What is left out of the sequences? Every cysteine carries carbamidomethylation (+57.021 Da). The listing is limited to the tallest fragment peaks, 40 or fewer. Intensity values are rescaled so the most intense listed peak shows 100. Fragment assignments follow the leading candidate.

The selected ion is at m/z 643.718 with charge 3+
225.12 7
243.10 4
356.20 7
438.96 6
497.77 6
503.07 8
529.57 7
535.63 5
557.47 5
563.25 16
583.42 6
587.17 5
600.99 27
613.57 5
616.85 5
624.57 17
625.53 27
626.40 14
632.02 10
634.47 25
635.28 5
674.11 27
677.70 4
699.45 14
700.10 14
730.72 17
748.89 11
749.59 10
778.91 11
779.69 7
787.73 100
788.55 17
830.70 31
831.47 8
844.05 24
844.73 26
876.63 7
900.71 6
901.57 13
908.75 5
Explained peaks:
- b2-H2O+, 225.12
- b2+, 243.10
- b3+, 356.20
- y8++, 438.96
- y9++, 503.07
- y15+++, 563.25
- b5+, 583.42
- y16+++, 600.99
- y11++, 624.57
- b11++, 625.53
- y12++, 674.11
- y13++, 730.72
- y14++, 787.73
- y15++, 844.05
- y8+, 876.63
- y16++, 900.71
Leading candidate: [Acetyl]-SLINLVNEKPVHLVLAK (near certain, 99%)
Formula: C89H153N23O24; Bond coverage: 9 of 16; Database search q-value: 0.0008; Protein match: S-adenosylmethionine-dependent methyltransferase domain-containing protein (CHLRE_09g407900v5, A0A2K3DFD6); Protein positions: 2-18; Taxon: Chlamydomonas reinhardtii; Order taken from the database: N7-E8, P10-V11, H12-K17

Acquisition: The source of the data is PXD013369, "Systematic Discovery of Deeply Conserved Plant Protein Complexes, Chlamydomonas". Species of origin: Chlamydomonas reinhardtii. Recorded for this sample: run type: fraction series; strain: UTEX 2337 (cell wall-less); material: whole cells; extract: nuclear extract (CelLytic PN kit); method: size exclusion fractionation (BioSep-SEC-s4000), Orbitrap Fusion; fraction: 34. For digestion, trypsin was used. Fragment tolerance: 0.5 m/z.